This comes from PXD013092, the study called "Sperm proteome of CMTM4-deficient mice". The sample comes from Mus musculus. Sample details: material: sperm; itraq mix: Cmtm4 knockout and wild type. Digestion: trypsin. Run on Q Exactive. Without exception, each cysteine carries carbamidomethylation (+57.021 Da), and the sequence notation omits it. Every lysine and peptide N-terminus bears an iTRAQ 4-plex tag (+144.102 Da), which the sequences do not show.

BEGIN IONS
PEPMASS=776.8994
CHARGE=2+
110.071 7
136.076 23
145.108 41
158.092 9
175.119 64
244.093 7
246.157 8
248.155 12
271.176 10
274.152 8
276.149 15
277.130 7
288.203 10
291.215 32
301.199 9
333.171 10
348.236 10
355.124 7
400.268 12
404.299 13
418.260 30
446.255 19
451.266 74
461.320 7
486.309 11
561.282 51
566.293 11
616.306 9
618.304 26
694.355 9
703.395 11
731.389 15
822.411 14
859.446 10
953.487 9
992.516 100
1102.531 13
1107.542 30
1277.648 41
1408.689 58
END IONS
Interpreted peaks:
175.119 → y1 +R
288.203 → y2 +I
451.266 → y3 +Y
566.293 → y4 +D
694.355 → y5 +Q
822.411 → y6 +Q
992.516 → y8 +GL
1107.542 → y9 +D
1277.648 → y11 +GL
276.149 → b1 +M
333.171 → b2 +G
446.255 → b3 +L
561.282 → b4 +D
618.304 → b5 +G
731.389 → b6 +L
859.446 → b7 +Q
1102.531 → b9 +QD
158.092 → y1-NH3
271.176 → y2-NH3
248.155 → a1
418.260 → a3
703.395 → a6
244.093 → int(QD)
136.076 → imm Y
145.108 → tag ion
Assignment: MGLDGLQQDYIR
Certainty: firm, 99%
Modifications: only the fixed ones
Molecular formula: C64[13C]3H109N18[15N]O21S
Mass error: +0.3 ppm
Share of listed intensity explained: 76%
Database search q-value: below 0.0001
Protein: Calcium-transporting ATPase type 2C member 1 (Atp2c1, Q80XR2)
Position in protein: 436-447
Species: Mus musculus
Neutral mass: 1551.784 Da
Residues the ladder does not order: none